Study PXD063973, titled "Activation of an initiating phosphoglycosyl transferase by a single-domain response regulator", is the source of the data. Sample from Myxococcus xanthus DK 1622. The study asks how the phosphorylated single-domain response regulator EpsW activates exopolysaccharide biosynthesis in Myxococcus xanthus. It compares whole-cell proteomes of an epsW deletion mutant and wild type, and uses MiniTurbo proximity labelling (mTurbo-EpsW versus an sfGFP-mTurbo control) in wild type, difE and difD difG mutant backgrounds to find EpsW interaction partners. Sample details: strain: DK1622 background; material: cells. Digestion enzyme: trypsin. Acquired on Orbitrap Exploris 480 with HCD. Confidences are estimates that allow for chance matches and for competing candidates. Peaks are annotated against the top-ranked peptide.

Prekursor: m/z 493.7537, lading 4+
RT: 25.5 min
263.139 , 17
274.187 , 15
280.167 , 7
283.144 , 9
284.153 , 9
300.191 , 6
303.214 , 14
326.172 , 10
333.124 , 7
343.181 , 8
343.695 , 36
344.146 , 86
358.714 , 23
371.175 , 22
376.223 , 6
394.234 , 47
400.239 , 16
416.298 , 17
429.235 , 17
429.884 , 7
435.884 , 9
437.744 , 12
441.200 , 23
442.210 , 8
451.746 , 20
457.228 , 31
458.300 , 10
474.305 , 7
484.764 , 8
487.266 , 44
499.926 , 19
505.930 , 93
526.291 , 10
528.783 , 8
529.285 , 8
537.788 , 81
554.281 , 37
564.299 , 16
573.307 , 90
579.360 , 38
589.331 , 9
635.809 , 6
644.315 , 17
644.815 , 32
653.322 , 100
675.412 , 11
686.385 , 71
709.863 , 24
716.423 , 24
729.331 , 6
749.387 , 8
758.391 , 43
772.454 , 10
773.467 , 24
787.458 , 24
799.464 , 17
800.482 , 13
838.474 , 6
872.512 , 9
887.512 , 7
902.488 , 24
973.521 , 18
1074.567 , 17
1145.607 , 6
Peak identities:
m/z 653.32: y11²⁺
m/z 505.93: y13³⁺
m/z 573.31: y10²⁺
m/z 344.15: b3
m/z 537.79: y9²⁺
m/z 394.23: y6²⁺
m/z 487.27: y8²⁺
m/z 758.39: y13²⁺
m/z 579.36: y4
m/z 554.28: b5
m/z 644.82: y11-NH3²⁺
m/z 457.23: b4
m/z 787.46: y6
m/z 709.86: y12²⁺
m/z 902.49: y7
m/z 716.42: y5
m/z 358.71: y5²⁺
m/z 371.18: int PLC[Carbamidomethyl]
m/z 451.75: y7²⁺
m/z 973.52: y8
m/z 416.30: y3
m/z 429.24: a4
m/z 644.32: y11-H2O²⁺
m/z 1074.57: y9
m/z 564.30: y10-H2O²⁺
m/z 303.21: y2
m/z 526.29: a5
m/z 326.17: int DIP
m/z 435.88: y11³⁺
m/z 749.39: y13-H2O²⁺
m/z 529.29: y9-H2O²⁺ 13C
m/z 442.21: int PLC[Carbamidomethyl]A
m/z 528.78: y9-H2O²⁺
m/z 333.12: int C[Carbamidomethyl]AT
m/z 1145.61: y10
Matches:
* DLDIPLC[Carbamidomethyl]ATADAHYIKR - 0.99
Precursor error: -1.4 ppm
Explained intensity: 73%
Protein's organism: Myxococcus xanthus
Residues whose order the peaks leave open: D1-D3, K16-R17